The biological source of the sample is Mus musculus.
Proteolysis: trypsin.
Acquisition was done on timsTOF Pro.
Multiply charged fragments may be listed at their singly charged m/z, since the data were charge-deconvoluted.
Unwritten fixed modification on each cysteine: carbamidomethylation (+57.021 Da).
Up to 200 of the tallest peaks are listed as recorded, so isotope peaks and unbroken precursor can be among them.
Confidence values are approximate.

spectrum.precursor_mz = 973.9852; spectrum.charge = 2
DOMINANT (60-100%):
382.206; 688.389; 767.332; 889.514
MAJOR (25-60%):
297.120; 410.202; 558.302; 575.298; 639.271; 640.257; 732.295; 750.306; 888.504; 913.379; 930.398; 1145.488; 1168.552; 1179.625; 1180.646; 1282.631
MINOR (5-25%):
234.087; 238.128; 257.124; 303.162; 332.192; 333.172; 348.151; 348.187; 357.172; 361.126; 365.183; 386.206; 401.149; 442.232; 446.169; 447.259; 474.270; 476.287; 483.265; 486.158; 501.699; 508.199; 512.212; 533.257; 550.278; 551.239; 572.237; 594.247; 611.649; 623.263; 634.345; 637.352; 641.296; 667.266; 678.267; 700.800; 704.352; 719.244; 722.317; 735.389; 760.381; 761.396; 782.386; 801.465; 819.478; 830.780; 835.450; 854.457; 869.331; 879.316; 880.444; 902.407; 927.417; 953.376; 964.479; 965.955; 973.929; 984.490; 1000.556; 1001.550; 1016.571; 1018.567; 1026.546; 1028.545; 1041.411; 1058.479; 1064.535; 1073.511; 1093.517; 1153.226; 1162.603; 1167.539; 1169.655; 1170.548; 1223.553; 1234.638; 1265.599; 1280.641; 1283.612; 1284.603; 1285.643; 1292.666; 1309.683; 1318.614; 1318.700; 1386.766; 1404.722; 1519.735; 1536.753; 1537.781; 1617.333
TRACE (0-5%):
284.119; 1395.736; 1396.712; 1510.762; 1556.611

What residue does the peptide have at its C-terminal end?
K, lysine.

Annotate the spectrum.
333.172 -> y3; 575.298 -> y5; 688.389 -> y6; 801.465 -> y7; 888.504 -> y8; 1016.571 -> y9; 1179.625 -> y10; 297.120 -> b3; 410.202 -> b4; 640.257 -> b6; 1162.603 -> y10-NH3; 1404.722 -> y12-H2O; 1519.735 -> y13-H2O; 760.381 -> y13-H2O++; 508.199 -> b5-NH3; 750.306 -> b7-H2O; 913.379 -> b8-H2O; 1041.411 -> b9-H2O; 382.206 -> a4

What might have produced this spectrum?
[Gln->pyro-Glu]-QGQIDDQYQSLLELGEK (prob. 90%)

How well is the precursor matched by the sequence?
m/z (calc) = 973.9707; error = +14.9 ppm.

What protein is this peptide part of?
Spectrin alpha chain, non-erythrocytic 1 (Sptan1, B7ZWK3), residues 1046 to 1062.